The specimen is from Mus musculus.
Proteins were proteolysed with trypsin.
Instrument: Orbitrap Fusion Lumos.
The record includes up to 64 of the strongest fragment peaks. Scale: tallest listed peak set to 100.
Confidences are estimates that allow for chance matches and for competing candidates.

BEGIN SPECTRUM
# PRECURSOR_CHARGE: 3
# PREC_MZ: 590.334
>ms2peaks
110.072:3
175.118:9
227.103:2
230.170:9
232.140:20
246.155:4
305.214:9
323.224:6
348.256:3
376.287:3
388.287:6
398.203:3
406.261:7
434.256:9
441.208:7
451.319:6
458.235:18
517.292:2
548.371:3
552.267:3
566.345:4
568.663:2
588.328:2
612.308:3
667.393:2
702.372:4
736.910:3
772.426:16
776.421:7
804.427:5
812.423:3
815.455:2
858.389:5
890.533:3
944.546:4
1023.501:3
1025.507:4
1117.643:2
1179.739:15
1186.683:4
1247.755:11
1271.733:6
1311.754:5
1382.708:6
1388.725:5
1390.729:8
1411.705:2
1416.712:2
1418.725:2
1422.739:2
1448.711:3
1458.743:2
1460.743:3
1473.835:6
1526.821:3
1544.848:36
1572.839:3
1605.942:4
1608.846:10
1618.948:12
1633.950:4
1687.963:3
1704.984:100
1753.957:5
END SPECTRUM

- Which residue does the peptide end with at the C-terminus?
  Arginine, written R.

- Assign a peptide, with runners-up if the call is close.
  (tmtpro)-EM(ox)ANLK(tmtpro)PEGR
Est. probability: 0.99

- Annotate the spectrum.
  175.12 y1 | 232.14 y2 | 458.24 y4 | 890.53 y5 | 434.26 b1 | 1311.75 b6 | 441.21 y4-NH3 | 1271.73 y9-CH4SO | 517.29 b2-CH4SO | 588.33 b3-CH4SO | 702.37 b4-CH4SO | 815.46 b5-CH4SO | 1247.76 b6-CH4SO | 406.26 a1 | 305.21 tag ion

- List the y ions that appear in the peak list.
  y1, y2, y4 and y5.

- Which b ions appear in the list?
  b1 and b6.

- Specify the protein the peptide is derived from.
  Rab3 GTPase-activating protein catalytic subunit (Rab3gap1, Q80UJ7), residues 610 to 619.

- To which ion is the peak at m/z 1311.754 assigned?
  The peak at m/z 1311.754 comes from b6, that is, the first 6 residues (EMANLK), charge 1+.